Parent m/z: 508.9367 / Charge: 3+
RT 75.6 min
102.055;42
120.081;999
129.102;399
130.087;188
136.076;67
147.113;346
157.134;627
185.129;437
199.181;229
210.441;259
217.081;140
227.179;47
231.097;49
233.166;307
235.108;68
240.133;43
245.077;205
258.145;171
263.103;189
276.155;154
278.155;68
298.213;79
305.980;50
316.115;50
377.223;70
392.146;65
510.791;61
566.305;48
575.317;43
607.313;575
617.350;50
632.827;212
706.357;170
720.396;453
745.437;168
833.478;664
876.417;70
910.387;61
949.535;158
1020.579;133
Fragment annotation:
y1 +K 147.113
y2 +E 276.155
y5 +DLI 617.350
y6 +K 745.437
y8 +GF 949.535
y9 +A 1020.579
y9 2+ 510.791
y10 2+ +E 575.317
y11 2+ +D 632.827
y12 2+ +F 706.357
y1-H2O 129.102
y1-NH3 130.087
y2-H2O 258.145
y10-H2O 2+ 566.305
a2 233.166
int(DEA) 316.115
int(FDE) 392.146
immonium E 102.055
immonium F 120.081
Candidate sequences:
#1 LFDEAGFKDLIEK (prob. 99%)
PTMs: none
Formula: C71H109N15O22
Mass error: +0.7 ppm
Intensity explained: 46%

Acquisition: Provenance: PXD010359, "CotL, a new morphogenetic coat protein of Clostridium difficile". Source organism: Clostridioides difficile 630. The sample: strain: 630; material: spores; extract: total spore proteins, urea 8 M. The enzyme used for digestion was trypsin. Which instrument and fragmentation? Q Exactive HF and HCD.